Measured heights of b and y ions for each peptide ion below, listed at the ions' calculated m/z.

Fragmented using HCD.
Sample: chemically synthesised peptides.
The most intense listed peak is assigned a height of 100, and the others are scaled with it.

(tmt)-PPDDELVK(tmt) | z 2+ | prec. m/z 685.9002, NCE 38
327.223 8 b1
376.276 100 y1
424.276 1 b2
475.344 36 y2
522.792 2 y7++
539.303 74 b3
588.428 29 y3
654.330 73 b4
717.471 56 y4
783.372 25 b5
832.498 39 y5
896.456 21 b6
947.525 6 y6
995.525 19 b7
1044.578 36 y7

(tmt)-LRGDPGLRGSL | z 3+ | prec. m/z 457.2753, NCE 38
132.102 2 y1
219.134 1 y2
250.181 3 b2++
278.692 2 b3++
336.206 100 b4++
343.254 2 b1
350.211 3 y7++
413.243 4 b6++
432.257 1 y4
469.785 2 b7++
514.286 4 y10++
545.341 1 y5
602.362 5 y6
671.404 1 b4
699.415 34 y7

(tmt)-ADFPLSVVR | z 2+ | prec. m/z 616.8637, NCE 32
175.119 66 y1
274.187 5 y2
301.207 17 b1
373.256 2 y3
416.234 98 b2
460.288 3 y4
563.303 36 b3
573.372 2 y5
660.355 4 b4
670.425 24 y6
773.440 17 b5
817.493 100 y7
860.472 31 b6
932.520 20 y8
959.540 28 b7
1058.608 26 b8

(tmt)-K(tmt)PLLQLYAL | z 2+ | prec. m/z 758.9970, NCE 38
132.102 1 y1
203.139 3 y2
455.828 18 b4++
519.857 100 b5++
576.399 57 b6++
587.428 14 b1
657.931 19 b7++
693.450 7 b8++
797.565 3 b3
910.649 5 b4
1038.708 7 b5
1151.792 3 b6

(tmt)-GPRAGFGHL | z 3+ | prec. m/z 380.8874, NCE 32
132.102 7 y1
269.161 4 y2
270.676 5 b3++
287.192 6 b1
326.182 3 y3
334.706 4 b5++
408.240 10 b6++
427.735 1 y8++
436.751 100 b7++
505.280 10 b8++
530.272 1 y5
872.494 3 b7

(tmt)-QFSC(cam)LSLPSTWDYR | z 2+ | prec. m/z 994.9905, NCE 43
175.119 29 y1
338.182 100 y2
358.229 53 b1
453.209 2 y3
505.297 12 b2
592.329 10 b3
639.289 1 y4
740.336 1 y5
752.360 14 b4
865.444 7 b5
924.421 6 y7
952.476 10 b6
1065.560 2 b7
1124.537 2 y9

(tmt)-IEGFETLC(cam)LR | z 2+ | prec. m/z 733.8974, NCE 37
175.119 98 y1
288.203 21 y2
343.254 71 b1
448.234 15 y3
472.297 63 b2
529.318 33 b3
561.318 15 y4
662.365 62 y5
676.387 48 b4
791.408 16 y6
805.429 91 b5
906.477 91 b6
938.476 12 y7
995.498 94 y8
1019.561 42 b7
1124.541 100 y9
1179.592 24 b8
1292.676 24 b9

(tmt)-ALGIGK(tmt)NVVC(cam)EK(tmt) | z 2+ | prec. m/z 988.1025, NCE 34
301.207 94 b1
376.276 77 y1
414.291 59 b2
471.313 100 b3
499.842 5 b6++
505.318 27 y2
556.863 23 b7++
584.397 43 b4
606.397 19 b8++
641.418 21 b5
655.932 15 b9++
665.349 87 y3
667.897 5 y7++
696.408 23 y8++
735.947 9 b10++
752.950 9 y9++
764.417 50 y4
781.460 23 y10++
800.468 9 b11++
838.003 29 y11++
863.486 26 y5
977.529 39 y6
998.676 37 b6
1112.719 75 b7
1211.788 50 b8
1310.856 41 b9
1334.787 8 y7
1391.808 50 y8
1470.887 11 b10
1504.892 8 y9
1561.914 31 y10
1599.929 19 b11
1674.998 15 y11

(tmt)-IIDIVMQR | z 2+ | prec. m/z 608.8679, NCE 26
175.119 29 y1
303.178 3 y2
343.254 28 b1
434.218 4 y3
456.338 12 b2
533.286 4 y4
571.365 100 b3
646.370 98 y5
684.449 13 b4
761.397 14 y6
783.518 31 b5
874.482 34 y7
914.558 17 b6
1042.617 17 b7

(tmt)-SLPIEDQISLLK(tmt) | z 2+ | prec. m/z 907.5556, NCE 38
317.202 73 b1
376.276 100 y1
430.286 64 b2
489.360 27 y2
527.339 5 b3
602.444 12 y3
640.423 12 b4
689.476 28 y4
769.466 15 b5
802.560 17 y5
884.493 29 b6
930.619 21 y6
1012.551 7 b7
1045.646 12 y7
1174.688 8 y8
1212.667 7 b9
1384.825 21 y10

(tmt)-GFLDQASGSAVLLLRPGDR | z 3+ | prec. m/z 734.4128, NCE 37
175.119 100 y1
287.192 13 b1
347.167 3 y3
434.260 21 b2
444.220 43 y4
470.290 5 y8++
519.825 6 y9++
547.344 24 b3
555.343 5 y10++
598.859 7 y11++
662.371 72 b4
706.404 23 y14++
770.434 59 y15++
790.430 28 b5
827.947 8 y16++
861.467 22 b6
879.509 20 b15++
884.489 15 y17++
948.499 11 b7
958.023 6 y18++
1005.520 11 b8
1014.060 65 b18++
1163.589 15 b10
1262.658 10 b11

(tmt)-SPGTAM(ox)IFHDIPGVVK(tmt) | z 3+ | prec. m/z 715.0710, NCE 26
317.202 4 b1
364.747 3 y5++
376.276 7 y1
475.344 6 y2
547.332 7 y8++
574.413 1 y3
594.308 10 b9++
631.434 5 y4
643.361 2 b5
651.821 65 b10++
708.363 86 b11++
728.487 100 y5
756.890 2 b12++
790.397 4 b6
834.935 3 b14++
841.571 10 y6
884.469 2 b15++
903.481 5 b7
914.005 4 y15++
956.598 9 y7
1050.549 6 b8
1093.657 4 y8